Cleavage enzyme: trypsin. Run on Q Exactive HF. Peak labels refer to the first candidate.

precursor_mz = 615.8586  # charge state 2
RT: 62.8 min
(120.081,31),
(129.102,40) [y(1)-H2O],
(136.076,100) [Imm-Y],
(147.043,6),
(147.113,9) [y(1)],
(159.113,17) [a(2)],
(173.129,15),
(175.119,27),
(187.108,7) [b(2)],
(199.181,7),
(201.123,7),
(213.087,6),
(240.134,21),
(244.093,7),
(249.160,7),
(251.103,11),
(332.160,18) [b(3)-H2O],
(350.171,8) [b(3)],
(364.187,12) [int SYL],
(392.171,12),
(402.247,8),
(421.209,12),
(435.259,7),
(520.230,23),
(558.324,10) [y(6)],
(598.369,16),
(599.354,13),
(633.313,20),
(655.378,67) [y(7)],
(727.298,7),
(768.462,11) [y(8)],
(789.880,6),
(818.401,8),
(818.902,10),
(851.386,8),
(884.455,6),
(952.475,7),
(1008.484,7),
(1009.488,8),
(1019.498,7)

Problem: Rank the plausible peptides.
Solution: VSYLLPPGSAVK (secure, 99%)

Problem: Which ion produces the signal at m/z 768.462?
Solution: m/z 768.462 is labelled y(8), which refers to the last 8 residues (LPPGSAVK), charge 1+.

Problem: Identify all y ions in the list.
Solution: y1, y6, y7 and y8.

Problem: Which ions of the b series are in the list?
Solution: b2 and b3.